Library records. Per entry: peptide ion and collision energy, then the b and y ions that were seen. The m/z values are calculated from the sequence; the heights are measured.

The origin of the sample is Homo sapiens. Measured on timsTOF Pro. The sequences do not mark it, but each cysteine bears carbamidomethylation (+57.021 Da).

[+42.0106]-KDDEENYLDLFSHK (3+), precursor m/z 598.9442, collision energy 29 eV
[1164.469,9] b9|[1136.573,12] y9|[1049.442,9] b8
[1022.531,11] y8|[936.358,26] b7|[859.467,30] y7
[824.860,11] b13^2|[812.860,13] y13^2|[773.295,27] b6
[746.383,100] y6|[697.833,12] y11^2|[659.252,32] b5
[631.356,33] y5|[568.790,10] y9^2|[530.209,46] b4
[525.225,18] b8^2|[518.272,32] y4|[468.683,14] b7^2
[430.237,27] y7^2|[401.167,20] b3|[373.695,22] y6^2
[371.204,22] y3|[316.182,23] y5^2|[286.140,10] b2
[284.172,23] y2

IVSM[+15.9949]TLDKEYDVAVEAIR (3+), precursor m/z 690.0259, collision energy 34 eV
[1481.719,12] b13|[1410.682,11] b12|[1292.684,13] y11
[1164.589,16] y10|[1035.547,16] y9|[1033.523,9] b9
[977.993,28] y17^2|[928.459,81] y16^2|[904.481,28] b8
[884.943,24] y15^2|[872.484,32] y8|[811.425,30] y14^2
[776.386,15] b7|[760.901,37] y13^2|[757.457,40] y7
[741.363,35] b13^2|[705.845,21] b12^2|[704.359,11] y12^2
[658.388,53] y6|[656.310,18] b11^2|[646.846,12] y11^2
[598.797,22] b10^2|[587.351,100] y5|[548.275,11] b5
[517.265,29] b9^2|[488.283,29] y4|[447.227,10] b4
[359.240,57] y3|[288.203,5] y2

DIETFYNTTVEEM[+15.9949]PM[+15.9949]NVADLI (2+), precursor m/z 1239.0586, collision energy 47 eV
[1589.668,25] b13|[1493.686,68] y13|[1392.639,33] y12
[1313.590,15] b11|[1293.570,52] y11|[1184.547,21] b10
[1164.527,48] y10|[1085.479,43] b9|[1035.485,53] y9
[984.431,66] b8|[888.450,55] y8|[883.383,80] b7
[769.340,60] b6|[644.361,24] y6|[606.277,65] b5
[530.318,49] y5|[459.209,79] b4|[431.250,54] y4
[360.213,41] y3|[358.161,100] b3|[229.118,40] b2

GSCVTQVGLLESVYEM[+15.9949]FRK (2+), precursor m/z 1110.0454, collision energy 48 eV
[1586.825,10] y13|[1487.756,22] y12|[1317.651,43] y10
[1204.567,30] y9|[1144.567,11] b11|[1075.524,23] y8
[1015.524,68] b10|[988.492,58] y7|[902.440,30] b9
[889.424,57] y6|[789.356,34] b8|[732.334,100] b7
[726.360,59] y5|[633.266,32] b6|[597.318,44] y4
[505.208,26] b5|[404.160,33] b4|[305.091,42] b3

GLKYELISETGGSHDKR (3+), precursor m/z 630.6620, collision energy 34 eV
[1299.665,13] y12|[1186.581,11] y11|[1134.604,19] b10
[1073.497,51] y10|[1033.556,27] b9|[986.465,62] y9
[904.514,13] b8|[860.437,16] y15^2|[858.434,19] b16^2
[857.422,72] y8|[817.482,18] b7|[796.389,61] y14^2
[794.386,26] b15^2|[756.375,60] y7|[714.857,47] y13^2
[704.398,50] b6|[699.353,13] y6|[650.336,12] y12^2
[642.332,28] y5|[624.827,43] b12^2|[593.794,64] y11^2
[591.314,83] b5|[567.806,23] b10^2|[555.300,46] y4
[537.252,48] y10^2|[517.282,25] b9^2|[493.736,46] y9^2
[462.271,41] b4|[429.215,79] y8^2|[418.241,74] y3
[378.691,54] y7^2|[350.180,100] y6^2|[321.670,6] y5^2
[303.214,98] y2|[299.208,74] b3

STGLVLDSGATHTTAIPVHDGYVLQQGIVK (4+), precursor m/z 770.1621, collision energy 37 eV
[1552.848,16] y14|[1455.795,16] y13|[1254.148,25] y24^2
[1219.668,17] y11|[1196.635,52] y23^2|[1153.119,43] y22^2
[1104.641,43] y10|[1089.089,30] y20^2|[1047.620,16] y9
[1038.565,40] y19^2|[1016.011,28] b21^2|[970.036,24] y18^2
[919.512,43] y17^2|[901.463,100] b10|[884.556,18] y8
[868.988,55] y16^2|[833.470,46] y15^2|[830.425,70] b9
[785.488,59] y7|[776.928,59] y14^2|[773.404,16] b8
[686.372,14] b7|[678.867,62] y12^2|[672.404,42] y6
[610.338,49] y11^2|[571.345,34] b6|[570.288,22] b12^2
[544.345,7] y5|[458.261,28] b5|[416.287,40] y4
[359.193,89] b4|[246.181,42] y2|[246.108,67] b3

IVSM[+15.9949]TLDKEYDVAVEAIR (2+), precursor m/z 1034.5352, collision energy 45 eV
[1311.614,53] b11|[1292.684,36] y11|[1164.589,49] y10
[1035.547,100] y9|[1033.523,65] b9|[904.481,17] b8
[872.484,59] y8|[776.386,25] b7|[757.457,68] y7
[661.359,45] b6|[658.388,61] y6|[587.351,72] y5
[488.283,69] y4|[359.240,43] y3|[288.203,67] y2